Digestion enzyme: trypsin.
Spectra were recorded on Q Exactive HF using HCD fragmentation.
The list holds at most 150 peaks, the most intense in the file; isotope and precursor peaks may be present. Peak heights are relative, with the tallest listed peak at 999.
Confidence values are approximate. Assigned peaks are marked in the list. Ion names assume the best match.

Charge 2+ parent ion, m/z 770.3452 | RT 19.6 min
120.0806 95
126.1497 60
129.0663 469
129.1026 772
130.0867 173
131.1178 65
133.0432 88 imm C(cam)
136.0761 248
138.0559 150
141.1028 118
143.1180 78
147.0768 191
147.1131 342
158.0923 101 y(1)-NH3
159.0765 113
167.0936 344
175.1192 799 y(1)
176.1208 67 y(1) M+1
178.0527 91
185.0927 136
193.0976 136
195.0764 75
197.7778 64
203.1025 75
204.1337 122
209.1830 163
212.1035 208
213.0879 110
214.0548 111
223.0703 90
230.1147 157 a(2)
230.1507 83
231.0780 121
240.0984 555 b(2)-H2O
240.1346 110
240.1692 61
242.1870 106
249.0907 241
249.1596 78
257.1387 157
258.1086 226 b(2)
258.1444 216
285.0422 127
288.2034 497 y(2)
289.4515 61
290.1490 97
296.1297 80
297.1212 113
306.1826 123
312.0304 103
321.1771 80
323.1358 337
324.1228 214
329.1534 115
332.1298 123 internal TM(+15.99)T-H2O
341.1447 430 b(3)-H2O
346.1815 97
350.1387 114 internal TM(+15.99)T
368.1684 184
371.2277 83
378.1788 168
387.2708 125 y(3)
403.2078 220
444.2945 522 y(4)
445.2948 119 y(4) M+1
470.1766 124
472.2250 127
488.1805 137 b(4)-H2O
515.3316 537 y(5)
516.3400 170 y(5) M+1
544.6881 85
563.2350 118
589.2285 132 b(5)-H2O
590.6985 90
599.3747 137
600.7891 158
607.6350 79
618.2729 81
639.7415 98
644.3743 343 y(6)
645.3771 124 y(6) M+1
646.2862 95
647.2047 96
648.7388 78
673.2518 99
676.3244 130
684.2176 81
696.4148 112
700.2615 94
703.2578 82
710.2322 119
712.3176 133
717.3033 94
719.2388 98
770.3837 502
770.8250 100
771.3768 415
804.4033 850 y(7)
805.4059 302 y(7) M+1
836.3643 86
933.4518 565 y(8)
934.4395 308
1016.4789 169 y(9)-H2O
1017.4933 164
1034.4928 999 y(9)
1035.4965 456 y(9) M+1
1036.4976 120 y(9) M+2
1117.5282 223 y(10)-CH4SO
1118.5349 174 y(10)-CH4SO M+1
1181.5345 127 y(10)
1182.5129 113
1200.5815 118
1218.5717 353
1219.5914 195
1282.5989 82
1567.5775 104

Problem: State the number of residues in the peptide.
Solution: The peptide is 13 residues long.

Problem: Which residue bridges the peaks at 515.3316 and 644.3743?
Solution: The spacing of 129.0427 matches glutamate (E), whose residue mass is 129.0426.

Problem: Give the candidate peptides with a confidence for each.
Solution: EQTM(+15.99)TEC(+57.02)EAGVLR [high, 99%]